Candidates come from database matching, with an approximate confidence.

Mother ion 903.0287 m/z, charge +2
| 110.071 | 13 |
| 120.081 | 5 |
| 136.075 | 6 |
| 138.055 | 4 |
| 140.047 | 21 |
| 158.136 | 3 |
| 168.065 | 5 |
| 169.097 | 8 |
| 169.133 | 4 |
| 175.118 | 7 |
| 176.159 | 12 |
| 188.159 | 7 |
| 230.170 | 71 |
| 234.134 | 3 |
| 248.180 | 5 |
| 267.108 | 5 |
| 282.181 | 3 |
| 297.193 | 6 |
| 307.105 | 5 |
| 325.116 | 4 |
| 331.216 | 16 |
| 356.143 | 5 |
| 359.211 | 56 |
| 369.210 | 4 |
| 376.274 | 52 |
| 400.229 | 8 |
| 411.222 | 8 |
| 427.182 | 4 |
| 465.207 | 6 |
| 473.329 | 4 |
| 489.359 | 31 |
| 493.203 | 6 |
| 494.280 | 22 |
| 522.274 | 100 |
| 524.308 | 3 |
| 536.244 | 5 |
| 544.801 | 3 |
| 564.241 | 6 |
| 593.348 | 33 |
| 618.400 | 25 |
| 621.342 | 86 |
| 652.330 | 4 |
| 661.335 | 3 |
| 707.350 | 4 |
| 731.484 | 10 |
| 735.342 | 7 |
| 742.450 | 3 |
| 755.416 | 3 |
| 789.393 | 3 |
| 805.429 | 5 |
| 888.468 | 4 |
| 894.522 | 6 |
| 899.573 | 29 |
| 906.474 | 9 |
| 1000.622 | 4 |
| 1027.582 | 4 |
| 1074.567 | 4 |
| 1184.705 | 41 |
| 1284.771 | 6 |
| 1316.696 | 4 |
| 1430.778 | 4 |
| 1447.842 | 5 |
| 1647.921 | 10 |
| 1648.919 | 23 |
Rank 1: (tmt)-EYVPSTPAIEIK(tmt) (99%)
Mods: a TMT 6/10/11-plex tag on the N-terminus and a TMT 6/10/11-plex tag on K12; Formula: C78[13C]8H139N15[15N]2O24; Monoisotopic mass: 1804.0388 Da; Matched intensity: 72%; Bond coverage: 9 of 11; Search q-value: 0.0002; Protein: Staphylococcal nuclease domain-containing protein 1 (NEMVEDRAFT_v1g183195, A7RXU0); Location: 317-328; Organism: Nematostella vectensis; Observed mass: 1804.043 Da; Residues whose order the peaks leave open: P4-S5, P7-A8
Annotated peaks: [(376.274, "y1"), (489.359, "y2"), (618.400, "y3"), (731.484, "y4"), (899.573, "y6"), (1000.622, "y7"), (1184.705, "y9"), (359.211, "b1"), (522.274, "b2"), (621.342, "b3"), (805.429, "b5"), (906.474, "b6"), (1074.567, "b8"), (1316.696, "b10"), (888.468, "b6-H2O"), (331.216, "a1"), (494.280, "a2"), (593.348, "a3"), (169.097, "internal PA"), (282.181, "internal PAI"), (411.222, "internal PAIE"), (524.308, "internal PAIEI"), (136.075, "imm(Y)"), (230.170, "tag ion")]

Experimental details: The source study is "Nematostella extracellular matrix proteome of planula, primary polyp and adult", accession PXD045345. The sample was taken from Nematostella vectensis. Experimental condition: material: decellularized mesoglea (extracellular matrix). Cleavage enzyme: trypsin. The instrument was Q Exactive.